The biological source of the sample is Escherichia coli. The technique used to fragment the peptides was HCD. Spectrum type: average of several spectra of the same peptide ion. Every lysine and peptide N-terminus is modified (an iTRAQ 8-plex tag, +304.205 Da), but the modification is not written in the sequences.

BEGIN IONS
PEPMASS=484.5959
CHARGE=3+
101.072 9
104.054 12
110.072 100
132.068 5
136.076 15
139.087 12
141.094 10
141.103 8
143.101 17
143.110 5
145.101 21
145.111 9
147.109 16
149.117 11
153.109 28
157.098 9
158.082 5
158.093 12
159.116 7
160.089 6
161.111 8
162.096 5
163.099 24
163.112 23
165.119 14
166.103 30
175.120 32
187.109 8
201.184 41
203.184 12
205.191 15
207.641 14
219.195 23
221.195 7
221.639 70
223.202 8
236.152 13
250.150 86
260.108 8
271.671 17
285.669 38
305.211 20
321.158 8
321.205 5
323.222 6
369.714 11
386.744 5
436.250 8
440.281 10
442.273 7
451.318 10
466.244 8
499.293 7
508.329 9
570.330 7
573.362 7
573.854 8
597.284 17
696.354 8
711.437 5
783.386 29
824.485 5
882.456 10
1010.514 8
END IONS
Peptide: HGAVSVMQYR
How sure: very high, 99%
Mods: only the fixed ones
Molecular formula: C56[13C]7H102N19[15N]O17S
Bond coverage: 8 of 9
From protein: Glutamate--tRNA ligase (gltX, P04805)
Residues: 242-251
Taxon: Escherichia coli
Stretches of unproven order: Q8-Y9
Annotated peaks: {"imm(Q)": 101.072, "imm(M)": 104.054, "imm(H)": 110.072, "imm(Y)": 136.076, "y1-NH3": 158.093, "int VS-CO": 159.116, "y1": 175.120, "int VS": 187.109, "b1^2+": 221.639, "b2^2+": 250.150, "int MQ": 260.108, "b3^2+": 285.669, "cleaved tag": 305.211, "y2-NH3": 321.158, "b5-H2O^2+": 369.714, "b1": 442.273, "y3": 466.244, "b2": 499.293, "b3": 570.330, "y4": 597.284, "y5": 696.354, "y6": 783.386, "y7": 882.456, "y9": 1010.514}